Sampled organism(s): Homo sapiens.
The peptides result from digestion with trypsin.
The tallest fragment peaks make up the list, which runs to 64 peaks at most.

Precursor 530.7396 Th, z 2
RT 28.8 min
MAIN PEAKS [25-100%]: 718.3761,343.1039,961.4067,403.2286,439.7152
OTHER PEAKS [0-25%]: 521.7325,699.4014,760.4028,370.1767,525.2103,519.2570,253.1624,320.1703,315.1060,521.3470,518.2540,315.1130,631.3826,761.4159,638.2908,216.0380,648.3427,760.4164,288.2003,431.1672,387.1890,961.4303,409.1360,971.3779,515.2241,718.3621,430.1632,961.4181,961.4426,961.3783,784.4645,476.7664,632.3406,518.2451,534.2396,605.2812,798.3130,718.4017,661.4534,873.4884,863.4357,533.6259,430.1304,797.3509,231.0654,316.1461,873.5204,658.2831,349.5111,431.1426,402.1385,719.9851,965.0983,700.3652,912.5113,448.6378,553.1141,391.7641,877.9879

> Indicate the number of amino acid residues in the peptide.
It has 8 residues.

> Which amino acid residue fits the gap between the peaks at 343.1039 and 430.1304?
The difference is 87.0265, which corresponds to serine (S), residue mass 87.0320.

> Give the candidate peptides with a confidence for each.
VY[Phospho]SLDDIR
Reliability: near certain

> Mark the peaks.
288.2003 y2
403.2286 y3
518.2540 y4
718.3761 y6
961.4067 y7
343.1039 b2
430.1304 b3
700.3652 y6-H2O
525.2103 b4-H2O
315.1130 a2
402.1385 a3
521.7325 precursor-H2O++
316.1461 internal-SLD

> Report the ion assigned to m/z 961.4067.
What appears at m/z 961.4067 is y7, namely the last 7 residues (YSLDDIR), charge 1+.